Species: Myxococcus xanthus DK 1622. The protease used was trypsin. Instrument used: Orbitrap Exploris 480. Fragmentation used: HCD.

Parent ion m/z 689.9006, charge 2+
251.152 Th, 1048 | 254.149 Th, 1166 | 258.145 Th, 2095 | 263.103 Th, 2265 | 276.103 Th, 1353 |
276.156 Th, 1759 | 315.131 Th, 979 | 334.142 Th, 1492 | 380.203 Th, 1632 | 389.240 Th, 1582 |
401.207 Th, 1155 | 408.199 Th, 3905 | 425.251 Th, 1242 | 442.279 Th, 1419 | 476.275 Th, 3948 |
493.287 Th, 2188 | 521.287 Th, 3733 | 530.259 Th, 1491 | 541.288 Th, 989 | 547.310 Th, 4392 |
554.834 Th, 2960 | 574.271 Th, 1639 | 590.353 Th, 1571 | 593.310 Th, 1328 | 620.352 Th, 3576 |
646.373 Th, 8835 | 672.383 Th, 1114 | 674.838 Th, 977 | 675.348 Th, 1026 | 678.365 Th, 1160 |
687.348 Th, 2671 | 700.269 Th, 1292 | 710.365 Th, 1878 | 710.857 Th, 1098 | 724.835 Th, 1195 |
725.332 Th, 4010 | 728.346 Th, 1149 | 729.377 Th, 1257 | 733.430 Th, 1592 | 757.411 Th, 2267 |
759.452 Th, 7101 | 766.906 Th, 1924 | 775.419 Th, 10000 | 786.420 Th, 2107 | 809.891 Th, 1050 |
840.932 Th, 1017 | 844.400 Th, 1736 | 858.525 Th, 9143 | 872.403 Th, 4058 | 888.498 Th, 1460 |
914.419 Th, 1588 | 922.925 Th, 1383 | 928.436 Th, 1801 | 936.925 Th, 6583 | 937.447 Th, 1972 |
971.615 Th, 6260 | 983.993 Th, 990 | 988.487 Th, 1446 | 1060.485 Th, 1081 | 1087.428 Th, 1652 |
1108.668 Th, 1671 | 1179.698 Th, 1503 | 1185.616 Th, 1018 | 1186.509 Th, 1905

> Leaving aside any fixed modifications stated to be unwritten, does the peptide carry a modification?
None.

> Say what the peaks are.
442.279 -> y4, 646.373 -> y6, 759.452 -> y7, 858.525 -> y8, 971.615 -> y9, 1108.668 -> y10, 554.834 -> y10(2+), 1179.698 -> y11, 590.353 -> y11(2+), 408.199 -> b4, 521.287 -> b5, 620.352 -> b6, 733.430 -> b7, 425.251 -> y4-17, 380.203 -> a4, 493.287 -> a5

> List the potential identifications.
AQAHLVLGFPGIR
Estimated probability: 99%
Also possible: n/a
Apparently also in the isolation window: MKDQAIVC(cam)NIGHFDNEIEVASLEK/4 at m/z 690.84, with 276.156 -> y2, 389.240 -> y3, 476.275 -> y4, 547.310 -> y5, 687.348 -> b6, 775.419 -> y7, 786.420 -> b7